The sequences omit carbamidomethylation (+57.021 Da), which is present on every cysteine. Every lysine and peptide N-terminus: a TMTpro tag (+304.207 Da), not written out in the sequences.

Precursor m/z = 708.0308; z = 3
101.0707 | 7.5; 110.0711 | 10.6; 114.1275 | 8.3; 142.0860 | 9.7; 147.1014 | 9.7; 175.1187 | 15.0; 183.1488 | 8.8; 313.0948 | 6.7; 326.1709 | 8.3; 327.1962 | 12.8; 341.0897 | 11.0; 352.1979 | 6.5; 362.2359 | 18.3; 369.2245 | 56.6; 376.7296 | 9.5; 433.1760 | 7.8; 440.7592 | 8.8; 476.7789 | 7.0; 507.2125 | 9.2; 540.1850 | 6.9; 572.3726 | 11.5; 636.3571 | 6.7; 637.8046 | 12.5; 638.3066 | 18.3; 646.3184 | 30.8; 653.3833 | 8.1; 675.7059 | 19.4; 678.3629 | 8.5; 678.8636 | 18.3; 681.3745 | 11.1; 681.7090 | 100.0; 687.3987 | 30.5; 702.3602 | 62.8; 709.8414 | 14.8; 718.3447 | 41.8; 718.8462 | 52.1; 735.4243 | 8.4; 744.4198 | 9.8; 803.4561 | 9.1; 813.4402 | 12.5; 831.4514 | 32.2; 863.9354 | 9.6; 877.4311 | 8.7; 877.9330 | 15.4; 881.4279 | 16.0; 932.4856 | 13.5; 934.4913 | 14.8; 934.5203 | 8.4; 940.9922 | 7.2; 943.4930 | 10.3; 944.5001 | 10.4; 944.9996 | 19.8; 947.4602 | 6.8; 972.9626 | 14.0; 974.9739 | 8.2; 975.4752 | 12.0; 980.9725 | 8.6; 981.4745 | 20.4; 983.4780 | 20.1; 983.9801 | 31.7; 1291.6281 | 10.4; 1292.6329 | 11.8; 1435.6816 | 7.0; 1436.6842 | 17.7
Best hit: GPLDGSPY[+79.9663]AQVQRPPR, 99%
Mods: phosphorylation on Y8
Matched intensity: 54%
Bond coverage: 10 of 15
Protein's organism: Homo sapiens
Precursor neutral mass: 2121.071 Da
Residues the ladder does not order: P2-L3, P7-A9, Q12-R13
Fragment assignments: 175.1187 -> y_1; 369.2245 -> y_3; 653.3833 -> y_5; 327.1962 -> y_5(2+); 376.7296 -> y_6(2+); 440.7592 -> y_7(2+); 1291.6281 -> y_10; 646.3184 -> y_10(2+); 1435.6816 -> y_12; 718.3447 -> y_12(2+); 362.2359 -> b_1; 572.3726 -> b_3; 687.3987 -> b_4; 744.4198 -> b_5; 831.4514 -> b_6; 877.4311 -> b_13(2+); 352.1979 -> y_3-17; 636.3571 -> y_5-17; 735.4243 -> y_6-17; 934.5203 -> y_8-17; 637.8046 -> y_10-17(2+); 813.4402 -> b_6-18; 803.4561 -> a_6; 702.3602 -> prec-17(3+); 313.0948 -> int(PY[+79.9663]-28); 326.1709 -> int(PLD); 341.0897 -> int(PY[+79.9663]); 540.1850 -> int(PY[+79.9663]AQ); 101.0707 -> immonium Q; 638.3066 -> y_10-17(2+) isotope; 718.8462 -> y_12(2+) isotope; 877.9330 -> b_13(2+) isotope; 1292.6329 -> y_10 isotope

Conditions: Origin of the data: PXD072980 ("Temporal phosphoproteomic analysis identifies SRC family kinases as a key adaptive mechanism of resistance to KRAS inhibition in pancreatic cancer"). Sample from Homo sapiens. Conditions of this sample: material: pancreatic cancer cells. The sample was digested using trypsin. Instrument = Orbitrap Exploris 480; fragmentation = HCD.